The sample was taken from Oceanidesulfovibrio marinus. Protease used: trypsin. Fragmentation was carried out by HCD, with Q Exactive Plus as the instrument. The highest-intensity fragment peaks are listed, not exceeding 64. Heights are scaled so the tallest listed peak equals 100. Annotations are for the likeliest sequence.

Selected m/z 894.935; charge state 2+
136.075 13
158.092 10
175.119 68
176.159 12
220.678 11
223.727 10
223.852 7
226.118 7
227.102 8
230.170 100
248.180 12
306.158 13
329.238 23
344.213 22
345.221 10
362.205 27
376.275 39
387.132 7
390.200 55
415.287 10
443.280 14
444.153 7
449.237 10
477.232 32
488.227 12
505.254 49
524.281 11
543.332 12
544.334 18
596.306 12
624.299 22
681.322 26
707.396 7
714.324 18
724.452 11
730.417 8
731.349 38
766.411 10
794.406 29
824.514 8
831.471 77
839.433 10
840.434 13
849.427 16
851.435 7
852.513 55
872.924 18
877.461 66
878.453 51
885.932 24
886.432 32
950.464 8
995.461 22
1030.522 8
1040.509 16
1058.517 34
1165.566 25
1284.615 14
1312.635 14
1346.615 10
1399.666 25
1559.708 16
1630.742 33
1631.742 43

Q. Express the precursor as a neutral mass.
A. The value is 1787.855 Da, the product of (m/z − 1.00728) and 2.

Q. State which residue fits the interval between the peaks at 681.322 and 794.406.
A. Taking the difference yields 113.084, in agreement with leucine or isoleucine (L/I), residue mass 113.084.

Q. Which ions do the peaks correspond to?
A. 175.119 [y1 +R] | 345.221 [y3 +GL] | 505.254 [y4 +C[Carbamidomethyl]] | 731.349 [y6 +PE] | 995.461 [y8 +TY] | 1165.566 [y10 +GL] | 1312.635 [y11 +F] | 1399.666 [y12 +S] | 390.200 [b1 +[TMT6plex]-C[Carbamidomethyl]] | 477.232 [b2 +S] | 624.299 [b3 +F] | 681.322 [b4 +G] | 794.406 [b5 +L] | 1058.517 [b7 +TY] | 1284.615 [b9 +PE] | 158.092 [y1-NH3] | 488.227 [y4-NH3] | 714.324 [y6-NH3] | 1040.509 [b7-H2O] | 362.205 [a1] | 449.237 [a2] | 596.306 [a3] | 766.411 [a5] | 1030.522 [a7] | 885.932 [parent-H2O++] | 227.102 [int PE] | 387.132 [int PEC[Carbamidomethyl]] | 444.153 [int PEC[Carbamidomethyl]G] | 136.075 [Y immonium] | 230.170 [cleaved tag] | 886.432 [parent-H2O++ 13C]

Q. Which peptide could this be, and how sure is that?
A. [TMT6plex]-C[Carbamidomethyl]SFGLTYPEC[Carbamidomethyl]GLR (99%)

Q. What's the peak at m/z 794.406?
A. m/z 794.406 = b5; the first 5 residues (CSFGL), charge 1+.